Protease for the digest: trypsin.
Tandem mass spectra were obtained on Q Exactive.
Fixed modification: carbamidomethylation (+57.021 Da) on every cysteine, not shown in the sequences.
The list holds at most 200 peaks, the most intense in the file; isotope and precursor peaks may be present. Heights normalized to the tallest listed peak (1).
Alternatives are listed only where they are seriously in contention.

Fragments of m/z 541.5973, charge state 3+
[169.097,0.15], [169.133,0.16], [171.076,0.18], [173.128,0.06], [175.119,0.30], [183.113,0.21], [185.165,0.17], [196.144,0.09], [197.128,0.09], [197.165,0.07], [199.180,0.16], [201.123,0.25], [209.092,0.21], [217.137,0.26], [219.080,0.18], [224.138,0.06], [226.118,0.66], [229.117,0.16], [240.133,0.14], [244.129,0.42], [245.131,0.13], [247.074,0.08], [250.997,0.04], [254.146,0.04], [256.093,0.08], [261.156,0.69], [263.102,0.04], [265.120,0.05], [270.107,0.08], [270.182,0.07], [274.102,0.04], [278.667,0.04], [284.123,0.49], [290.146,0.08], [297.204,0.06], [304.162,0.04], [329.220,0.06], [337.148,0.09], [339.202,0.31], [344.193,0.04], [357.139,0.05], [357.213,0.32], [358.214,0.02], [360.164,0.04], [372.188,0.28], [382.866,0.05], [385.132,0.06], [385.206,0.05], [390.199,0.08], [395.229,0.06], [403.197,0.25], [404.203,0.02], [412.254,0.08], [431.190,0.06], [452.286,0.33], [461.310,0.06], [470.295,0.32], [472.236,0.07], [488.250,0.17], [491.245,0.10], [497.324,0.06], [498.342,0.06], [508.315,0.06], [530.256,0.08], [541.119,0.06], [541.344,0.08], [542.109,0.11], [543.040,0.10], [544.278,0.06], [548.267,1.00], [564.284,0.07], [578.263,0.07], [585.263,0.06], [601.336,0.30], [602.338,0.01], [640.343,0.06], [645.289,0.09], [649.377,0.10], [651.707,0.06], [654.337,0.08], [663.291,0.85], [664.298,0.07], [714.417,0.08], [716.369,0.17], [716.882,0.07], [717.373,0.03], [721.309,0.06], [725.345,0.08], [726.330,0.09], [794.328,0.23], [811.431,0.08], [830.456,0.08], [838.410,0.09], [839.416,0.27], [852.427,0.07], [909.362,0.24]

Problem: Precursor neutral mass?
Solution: Using (m/z − 1.00728) × 3, the mass is 1621.770 Da.

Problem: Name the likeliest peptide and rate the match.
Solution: IDKLMLDMDGTENK, near certain, 99%

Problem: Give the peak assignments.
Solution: [(201.123, "a_2"), (217.137, "internal-LM-CO"), (219.080, "internal-DM-CO"), (229.117, "b_2"), (244.129, "y_2-NH3"), (245.131, "internal-LM"), (247.074, "internal-DM"), (256.093, "internal-DGT-H2O"), (261.156, "y_2"), (274.102, "internal-DGT"), (329.220, "a_3"), (339.202, "b_3-H2O"), (357.213, "b_3"), (358.214, "internal-LML"), (372.188, "y_3-H2O"), (390.199, "y_3"), (452.286, "b_4-H2O"), (470.295, "b_4"), (472.236, "b_8-NH3^2"), (488.250, "internal-DKLM"), (491.245, "y_4"), (530.256, "y_5-H2O"), (548.267, "y_5"), (601.336, "b_5"), (602.338, "b_5 13C"), (645.289, "y_6-H2O"), (663.291, "y_6"), (664.298, "y_6 13C"), (714.417, "b_6"), (794.328, "y_7"), (811.431, "b_7-H2O"), (909.362, "y_8")]

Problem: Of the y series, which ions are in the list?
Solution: y2, y3, y4, y5, y6, y7 and y8.